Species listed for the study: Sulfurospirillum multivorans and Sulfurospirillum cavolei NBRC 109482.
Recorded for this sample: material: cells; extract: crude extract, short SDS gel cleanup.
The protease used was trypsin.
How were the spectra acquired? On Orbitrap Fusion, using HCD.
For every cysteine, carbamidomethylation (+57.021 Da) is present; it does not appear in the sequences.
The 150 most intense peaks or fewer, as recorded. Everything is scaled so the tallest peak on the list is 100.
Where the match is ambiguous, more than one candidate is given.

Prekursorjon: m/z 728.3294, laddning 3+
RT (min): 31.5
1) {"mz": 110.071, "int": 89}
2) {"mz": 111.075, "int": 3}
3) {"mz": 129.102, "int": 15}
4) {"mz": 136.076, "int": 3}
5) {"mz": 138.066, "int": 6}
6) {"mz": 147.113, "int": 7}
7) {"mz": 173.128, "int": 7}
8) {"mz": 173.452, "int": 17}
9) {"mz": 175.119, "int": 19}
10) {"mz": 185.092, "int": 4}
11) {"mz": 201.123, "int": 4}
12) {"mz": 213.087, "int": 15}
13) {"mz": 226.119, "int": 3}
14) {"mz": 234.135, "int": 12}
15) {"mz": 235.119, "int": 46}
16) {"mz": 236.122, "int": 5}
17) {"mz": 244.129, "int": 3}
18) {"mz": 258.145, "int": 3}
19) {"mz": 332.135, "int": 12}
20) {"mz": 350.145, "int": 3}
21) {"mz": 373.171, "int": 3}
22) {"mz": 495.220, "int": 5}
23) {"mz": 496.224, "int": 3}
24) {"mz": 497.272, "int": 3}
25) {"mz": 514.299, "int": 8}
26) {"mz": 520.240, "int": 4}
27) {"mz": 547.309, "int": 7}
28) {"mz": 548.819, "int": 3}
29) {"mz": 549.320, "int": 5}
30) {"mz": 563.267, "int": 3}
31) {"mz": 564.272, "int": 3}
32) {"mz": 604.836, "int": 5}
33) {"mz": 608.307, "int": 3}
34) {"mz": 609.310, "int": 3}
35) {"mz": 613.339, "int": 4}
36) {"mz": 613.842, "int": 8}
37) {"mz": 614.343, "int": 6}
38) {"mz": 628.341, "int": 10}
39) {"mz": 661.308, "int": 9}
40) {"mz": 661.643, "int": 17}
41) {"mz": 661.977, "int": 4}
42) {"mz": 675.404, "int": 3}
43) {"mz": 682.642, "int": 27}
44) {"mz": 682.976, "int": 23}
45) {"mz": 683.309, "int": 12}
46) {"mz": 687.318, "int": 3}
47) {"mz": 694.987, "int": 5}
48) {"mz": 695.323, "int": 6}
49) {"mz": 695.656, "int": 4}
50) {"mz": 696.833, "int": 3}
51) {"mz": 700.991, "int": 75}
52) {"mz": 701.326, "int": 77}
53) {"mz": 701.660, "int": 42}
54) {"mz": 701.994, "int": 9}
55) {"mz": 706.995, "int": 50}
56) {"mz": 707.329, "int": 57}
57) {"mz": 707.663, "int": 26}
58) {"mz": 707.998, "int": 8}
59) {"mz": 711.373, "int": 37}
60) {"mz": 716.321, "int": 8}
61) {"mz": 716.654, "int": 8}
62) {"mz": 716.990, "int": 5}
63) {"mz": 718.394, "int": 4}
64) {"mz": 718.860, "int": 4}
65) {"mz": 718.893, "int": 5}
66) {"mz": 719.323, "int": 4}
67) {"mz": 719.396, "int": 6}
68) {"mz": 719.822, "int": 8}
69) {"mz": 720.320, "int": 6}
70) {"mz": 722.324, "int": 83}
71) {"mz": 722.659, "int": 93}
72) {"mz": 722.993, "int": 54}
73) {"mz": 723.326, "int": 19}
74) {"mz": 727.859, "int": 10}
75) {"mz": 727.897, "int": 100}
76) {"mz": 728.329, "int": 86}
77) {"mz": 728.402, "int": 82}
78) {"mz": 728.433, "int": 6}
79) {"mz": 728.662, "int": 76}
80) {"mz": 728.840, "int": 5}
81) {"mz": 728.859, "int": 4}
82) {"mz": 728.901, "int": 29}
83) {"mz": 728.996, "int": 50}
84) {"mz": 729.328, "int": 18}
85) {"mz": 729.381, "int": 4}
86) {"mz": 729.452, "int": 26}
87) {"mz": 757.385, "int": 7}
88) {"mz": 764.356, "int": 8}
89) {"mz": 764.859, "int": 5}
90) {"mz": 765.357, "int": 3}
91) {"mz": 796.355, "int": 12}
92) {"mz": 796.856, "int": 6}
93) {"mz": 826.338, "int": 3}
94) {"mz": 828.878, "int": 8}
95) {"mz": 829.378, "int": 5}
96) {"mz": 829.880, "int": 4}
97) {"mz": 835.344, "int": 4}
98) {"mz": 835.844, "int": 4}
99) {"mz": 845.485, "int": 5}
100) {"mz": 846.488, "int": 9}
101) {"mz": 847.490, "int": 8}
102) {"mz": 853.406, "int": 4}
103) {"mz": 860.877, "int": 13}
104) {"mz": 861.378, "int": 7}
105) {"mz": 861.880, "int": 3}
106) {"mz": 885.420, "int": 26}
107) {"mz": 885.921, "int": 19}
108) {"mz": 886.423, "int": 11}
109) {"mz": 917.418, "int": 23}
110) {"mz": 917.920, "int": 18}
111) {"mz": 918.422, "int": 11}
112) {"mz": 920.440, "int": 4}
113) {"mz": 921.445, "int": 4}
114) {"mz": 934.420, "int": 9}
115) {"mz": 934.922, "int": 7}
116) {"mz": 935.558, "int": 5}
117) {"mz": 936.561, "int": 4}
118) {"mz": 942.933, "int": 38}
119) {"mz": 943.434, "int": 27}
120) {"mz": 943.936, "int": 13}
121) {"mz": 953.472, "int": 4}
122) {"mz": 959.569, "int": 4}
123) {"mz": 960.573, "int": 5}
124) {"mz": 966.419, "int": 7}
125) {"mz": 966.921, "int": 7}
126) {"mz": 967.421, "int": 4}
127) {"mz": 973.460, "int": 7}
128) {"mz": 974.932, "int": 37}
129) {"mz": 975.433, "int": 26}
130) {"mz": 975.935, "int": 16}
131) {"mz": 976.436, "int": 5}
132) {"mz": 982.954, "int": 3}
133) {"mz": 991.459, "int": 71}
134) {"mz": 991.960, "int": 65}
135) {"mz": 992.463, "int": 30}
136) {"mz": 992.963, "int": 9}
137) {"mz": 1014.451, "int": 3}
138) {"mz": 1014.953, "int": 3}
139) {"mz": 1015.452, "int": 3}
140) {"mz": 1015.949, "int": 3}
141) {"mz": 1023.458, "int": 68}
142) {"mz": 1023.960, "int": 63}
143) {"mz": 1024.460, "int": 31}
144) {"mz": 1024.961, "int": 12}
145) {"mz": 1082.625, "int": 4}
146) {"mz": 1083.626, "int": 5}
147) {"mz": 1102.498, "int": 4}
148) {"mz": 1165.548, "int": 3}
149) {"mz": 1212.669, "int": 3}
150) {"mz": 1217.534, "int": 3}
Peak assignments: 110.071 (imm(H)), 111.075 (imm(H) isotope), 175.119 (y1), 185.092 (int. PD-CO), 213.087 (int. PD), 235.119 (b2), 236.122 (b2 isotope), 332.135 (b3-H2O), 350.145 (b3), 497.272 (y4-NH3), 514.299 (y4), 628.341 (y5), 682.642 (y17^3), 682.976 (y17^3 isotope), 683.309 (y17^3 2nd isotope), 687.318 (y11^2), 706.995 (precursor-CH4SO^3), 707.329 (precursor-CH4SO^3 isotope), 707.663 (precursor-CH4SO^3 2nd isotope), 707.998 (precursor-CH4SO^3 3rd isotope), 722.324 (precursor-H2O^3), 722.659 (precursor-H2O^3 isotope), 722.993 (precursor-H2O^3 2nd isotope), 723.326 (precursor-H2O^3 3rd isotope), 728.329 (precursor^3), 728.662 (precursor^3 isotope), 757.385 (y6), 764.356 (y13-CH4SO^2), 764.859 (y13-CH4SO^2 isotope), 765.357 (y13-CH4SO^2 2nd isotope), 796.355 (y13^2), 796.856 (y13^2 isotope), 826.338 (b14-H2O^2), 828.878 (y14-CH4SO^2), 829.378 (y14-CH4SO^2 isotope), 829.880 (y14-CH4SO^2 2nd isotope), 835.344 (b14^2), 835.844 (b14^2 isotope), 860.877 (y14^2), 861.378 (y14^2 isotope), 861.880 (y14^2 2nd isotope), 885.420 (y15-CH4SO^2), 885.921 (y15-CH4SO^2 isotope), 886.423 (y15-CH4SO^2 2nd isotope), 917.418 (y15^2), 917.920 (y15^2 isotope), 918.422 (y15^2 2nd isotope), 942.933 (y16-CH4SO^2), 943.434 (y16-CH4SO^2 isotope), 943.936 (y16-CH4SO^2 2nd isotope), 966.419 (y16-NH3^2), 966.921 (y16-NH3^2 isotope), 967.421 (y16-NH3^2 2nd isotope), 973.460 (y8), 974.932 (y16^2), 975.433 (y16^2 isotope), 975.935 (y16^2 2nd isotope), 976.436 (y16^2 3rd isotope), 991.459 (y17-CH4SO^2), 991.960 (y17-CH4SO^2 isotope), 992.463 (y17-CH4SO^2 2nd isotope), 992.963 (y17-CH4SO^2 3rd isotope), 1014.451 (y17-H2O^2), 1014.953 (y17-H2O^2 isotope), 1015.452 (y17-H2O^2 2nd isotope), 1015.949 (y17-H2O^2 3rd isotope), 1023.458 (y17^2), 1023.960 (y17^2 isotope), 1024.460 (y17^2 2nd isotope), 1024.961 (y17^2 3rd isotope), 1102.498 (y9), 1217.534 (y10)
Best candidate: HPDIEAM[+15.9949]RDESEENPIER, probability 0.99
Mods: oxidation on M7
Formula: C88H139N27O36S
Precursor error: +3.1 ppm
Bond coverage: 13 of 17
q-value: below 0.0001